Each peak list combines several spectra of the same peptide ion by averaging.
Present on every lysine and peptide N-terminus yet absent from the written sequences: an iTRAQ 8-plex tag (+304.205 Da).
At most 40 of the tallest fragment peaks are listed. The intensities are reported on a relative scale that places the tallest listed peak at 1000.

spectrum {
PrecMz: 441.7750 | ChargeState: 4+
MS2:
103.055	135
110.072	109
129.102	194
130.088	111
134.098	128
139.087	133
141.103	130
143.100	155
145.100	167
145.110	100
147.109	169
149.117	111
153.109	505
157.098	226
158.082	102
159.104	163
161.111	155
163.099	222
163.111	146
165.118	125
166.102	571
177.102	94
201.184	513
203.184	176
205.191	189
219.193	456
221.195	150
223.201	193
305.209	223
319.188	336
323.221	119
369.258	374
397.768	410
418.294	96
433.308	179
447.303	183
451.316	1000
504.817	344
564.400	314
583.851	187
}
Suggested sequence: KGVDTGFK (99%)
Mods: only the fixed ones
Elemental formula: C59[13C]21H134N19[15N]3O21
Matched intensity: 31%
Backbone bonds with an ion: 6 of 7
Interpreted peaks:
451.316	y_1
369.258	b_1^2+
397.768	b_2^2+
447.303	b_3^2+
504.817	b_4^2+
583.851	b_6^2+
433.308	y_1-H2O
305.209	cleaved tag

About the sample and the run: The specimen is from Escherichia coli. Fragmentation: HCD.